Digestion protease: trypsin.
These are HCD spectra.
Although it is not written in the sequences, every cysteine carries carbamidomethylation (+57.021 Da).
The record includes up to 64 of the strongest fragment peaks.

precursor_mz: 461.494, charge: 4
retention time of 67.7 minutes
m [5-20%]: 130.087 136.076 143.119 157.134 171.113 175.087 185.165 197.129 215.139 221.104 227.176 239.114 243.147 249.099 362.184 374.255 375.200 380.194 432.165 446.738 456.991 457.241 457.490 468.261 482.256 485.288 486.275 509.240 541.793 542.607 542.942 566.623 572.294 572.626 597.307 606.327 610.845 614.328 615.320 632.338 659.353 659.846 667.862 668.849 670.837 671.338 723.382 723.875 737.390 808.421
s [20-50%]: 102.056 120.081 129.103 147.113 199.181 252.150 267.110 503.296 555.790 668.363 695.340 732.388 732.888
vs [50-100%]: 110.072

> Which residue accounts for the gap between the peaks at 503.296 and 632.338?
The gap equals 129.042 and corresponds to glutamate (E), which has a residue mass of 129.043.

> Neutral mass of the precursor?
Mass (neutral) 1841.947 Da, computed as (m/z − 1.00728) × 4.

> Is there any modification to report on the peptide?
No reportable modification.

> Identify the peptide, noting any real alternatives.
{"HEIENLRAFTEERAK": "almost certain"}

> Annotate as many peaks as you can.
m/z 110.07: imm(H)
m/z 120.08: imm(F)
m/z 267.11: b2+
m/z 732.89: y12++ M+1
m/z 102.06: imm(E)
m/z 732.39: y12++
m/z 129.10: y1-H2O+
m/z 503.30: y4+
m/z 555.79: b9++
m/z 147.11: y1+
m/z 252.15: y4++
m/z 130.09: y1-NH3+
m/z 239.11: a2+
m/z 482.26: b8++
m/z 446.74: b7++
m/z 632.34: y5+
m/z 243.15: y4-H2O++
m/z 597.31: b10-H2O++
m/z 667.86: y11++
m/z 457.24: parent-NH3++++
m/z 249.10: b2-H2O+
m/z 542.94: b13+++ M+1
m/z 723.88: y12-NH3++
m/z 362.18: b3-H2O+
m/z 457.49: parent-NH3++++ M+1
m/z 671.34: b11++ M+1
m/z 380.19: b3+
m/z 456.99: parent-H2O++++
m/z 486.28: y4-NH3+
m/z 614.33: y5-H2O+
m/z 374.26: y3+
m/z 542.61: b13+++
m/z 670.84: b11++
m/z 659.35: y11-NH3++
m/z 485.29: y4-H2O+
m/z 610.85: y10++
m/z 509.24: b4+
m/z 723.38: y12-H2O++

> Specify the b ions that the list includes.
b2, b3, b4, b7, b8, b9, b11 and b13.